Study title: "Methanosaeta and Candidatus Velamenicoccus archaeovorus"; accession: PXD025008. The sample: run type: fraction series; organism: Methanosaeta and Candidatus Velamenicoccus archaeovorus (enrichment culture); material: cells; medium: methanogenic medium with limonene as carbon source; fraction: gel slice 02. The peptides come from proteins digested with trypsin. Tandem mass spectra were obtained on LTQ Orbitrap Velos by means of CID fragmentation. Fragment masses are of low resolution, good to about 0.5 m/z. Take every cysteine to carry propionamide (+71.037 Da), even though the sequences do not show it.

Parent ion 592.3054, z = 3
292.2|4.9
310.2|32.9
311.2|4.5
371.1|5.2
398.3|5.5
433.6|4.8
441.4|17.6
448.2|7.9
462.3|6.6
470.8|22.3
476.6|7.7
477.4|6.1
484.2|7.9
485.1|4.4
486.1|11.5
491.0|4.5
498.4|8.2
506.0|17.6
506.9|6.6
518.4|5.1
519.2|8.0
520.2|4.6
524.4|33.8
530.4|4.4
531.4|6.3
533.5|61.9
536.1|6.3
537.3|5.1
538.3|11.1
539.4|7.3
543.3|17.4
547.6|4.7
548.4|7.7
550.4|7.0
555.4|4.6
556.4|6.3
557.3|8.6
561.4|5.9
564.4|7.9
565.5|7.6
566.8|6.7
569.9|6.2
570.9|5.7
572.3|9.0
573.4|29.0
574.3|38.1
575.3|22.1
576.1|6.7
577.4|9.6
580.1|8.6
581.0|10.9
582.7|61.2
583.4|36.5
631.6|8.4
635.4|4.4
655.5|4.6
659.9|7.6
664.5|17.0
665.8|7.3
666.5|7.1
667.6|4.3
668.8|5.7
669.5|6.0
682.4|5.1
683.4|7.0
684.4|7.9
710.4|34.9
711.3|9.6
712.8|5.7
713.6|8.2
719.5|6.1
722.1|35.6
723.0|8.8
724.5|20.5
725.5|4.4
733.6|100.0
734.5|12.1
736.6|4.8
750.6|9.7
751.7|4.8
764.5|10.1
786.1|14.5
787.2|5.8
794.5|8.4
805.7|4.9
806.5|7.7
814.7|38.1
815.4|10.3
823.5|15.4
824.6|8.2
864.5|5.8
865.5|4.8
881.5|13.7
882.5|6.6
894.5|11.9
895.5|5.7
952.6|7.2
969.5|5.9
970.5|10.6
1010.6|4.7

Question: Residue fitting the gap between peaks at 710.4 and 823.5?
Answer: Difference 113.1, in line with leucine or isoleucine (L/I) (residue mass 113.1).

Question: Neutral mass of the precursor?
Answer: The neutral mass is 1773.894 Da, from (m/z − 1.00728) × 3.

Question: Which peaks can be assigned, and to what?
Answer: y2 +YK = 310.2; y4 +VE = 538.3; y6 +QK = 794.5; y7 +S = 881.5; y7++ = 441.4; y8 +A = 952.6; y9++ +L = 533.5; y11++ +FD = 664.5; y12++ +D = 722.1; y13++ +K = 786.1; y14++ +G = 814.7; b4 = 448.2; b6 +FD = 710.4; b7 +L = 823.5; b8 +A = 894.5; b13++ = 733.6; b14++ +Y = 815.4; y2-H2O = 292.2; b5-H2O = 577.4; b13-H2O++ = 724.5; y13+++ or y9-H2O++ = 524.4; b6 13C = 711.3; b7 13C = 824.6; y7 13C = 882.5; b8 13C = 895.5

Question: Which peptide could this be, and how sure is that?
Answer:
1. FGKDFDLASQKVEYK (confidence 0.99)

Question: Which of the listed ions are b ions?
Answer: b4, b6, b7, b8, b13 and b14.